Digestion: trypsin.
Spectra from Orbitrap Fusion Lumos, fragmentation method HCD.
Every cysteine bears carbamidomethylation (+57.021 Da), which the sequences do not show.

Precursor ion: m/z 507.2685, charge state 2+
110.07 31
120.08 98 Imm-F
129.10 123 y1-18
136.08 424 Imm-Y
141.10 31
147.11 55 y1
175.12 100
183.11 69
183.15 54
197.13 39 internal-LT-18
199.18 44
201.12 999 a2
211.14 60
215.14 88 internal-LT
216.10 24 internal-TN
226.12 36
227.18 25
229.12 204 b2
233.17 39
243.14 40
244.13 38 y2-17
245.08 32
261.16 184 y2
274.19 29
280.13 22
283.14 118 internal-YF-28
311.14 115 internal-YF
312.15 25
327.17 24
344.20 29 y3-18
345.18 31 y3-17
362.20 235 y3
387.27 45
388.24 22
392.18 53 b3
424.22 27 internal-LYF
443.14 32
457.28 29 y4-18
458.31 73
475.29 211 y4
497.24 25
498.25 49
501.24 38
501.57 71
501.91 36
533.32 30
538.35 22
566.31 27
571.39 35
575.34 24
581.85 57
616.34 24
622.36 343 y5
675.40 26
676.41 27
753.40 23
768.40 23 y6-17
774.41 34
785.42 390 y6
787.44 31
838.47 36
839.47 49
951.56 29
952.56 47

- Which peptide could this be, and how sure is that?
  * DLYFLTNK, confident

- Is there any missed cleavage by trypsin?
  None.

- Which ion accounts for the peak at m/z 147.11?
  m/z 147.11 corresponds to y1, i.e. the last residue (K), charge 1+.

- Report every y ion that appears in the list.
  y1, y2, y3, y4, y5 and y6.

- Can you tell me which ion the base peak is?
  m/z 201.12 is a2: the first 2 residues (DL), charge 1+, minus CO.